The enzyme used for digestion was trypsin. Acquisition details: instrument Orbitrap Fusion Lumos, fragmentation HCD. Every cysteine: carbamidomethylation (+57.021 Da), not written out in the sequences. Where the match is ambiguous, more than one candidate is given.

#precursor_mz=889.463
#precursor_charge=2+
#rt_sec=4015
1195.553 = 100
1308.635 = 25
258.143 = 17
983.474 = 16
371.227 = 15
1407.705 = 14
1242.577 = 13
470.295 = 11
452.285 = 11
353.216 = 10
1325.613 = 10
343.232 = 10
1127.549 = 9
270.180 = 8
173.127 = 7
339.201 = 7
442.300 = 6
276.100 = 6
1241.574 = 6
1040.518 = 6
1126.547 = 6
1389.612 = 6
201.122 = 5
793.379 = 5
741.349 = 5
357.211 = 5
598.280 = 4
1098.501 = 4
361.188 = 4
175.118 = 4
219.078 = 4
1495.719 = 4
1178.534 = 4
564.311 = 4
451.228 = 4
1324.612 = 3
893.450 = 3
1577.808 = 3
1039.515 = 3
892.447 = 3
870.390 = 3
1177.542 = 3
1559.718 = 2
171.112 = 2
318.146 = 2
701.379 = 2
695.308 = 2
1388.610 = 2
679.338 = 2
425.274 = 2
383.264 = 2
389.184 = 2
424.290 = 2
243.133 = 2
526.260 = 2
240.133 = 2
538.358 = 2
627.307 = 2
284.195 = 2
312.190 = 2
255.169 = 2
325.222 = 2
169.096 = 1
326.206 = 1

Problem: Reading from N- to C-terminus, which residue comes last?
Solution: R = arginine.

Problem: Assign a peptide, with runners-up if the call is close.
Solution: SIGLVIPDLENTSYTR
Match confidence: high

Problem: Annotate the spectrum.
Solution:
175.12,y1 +R
526.26,y4 +SYT
627.31,y5 +T
741.35,y6 +N
870.39,y7 +E
983.47,y8 +L
1098.50,y9 +D
1195.55,y10 +P
598.28,y10²⁺
1308.64,y11 +I
1407.71,y12 +V
1577.81,y14 +GL
201.12,b2 +SI
258.14,b3 +G
371.23,b4 +L
470.30,b5 +V
1177.54,y10-H2O
1178.53,y10-NH3
240.13,b3-H2O
353.22,b4-H2O
452.29,b5-H2O
173.13,a2
343.23,a4
442.30,a5
171.11,internal IG
243.13,internal LE
270.18,internal GLV
284.20,internal IGL
383.26,internal IGLV

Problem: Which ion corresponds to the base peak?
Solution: Ion y10 is the peak at m/z 1195.553: the last 10 residues (PDLENTSYTR), charge 1+.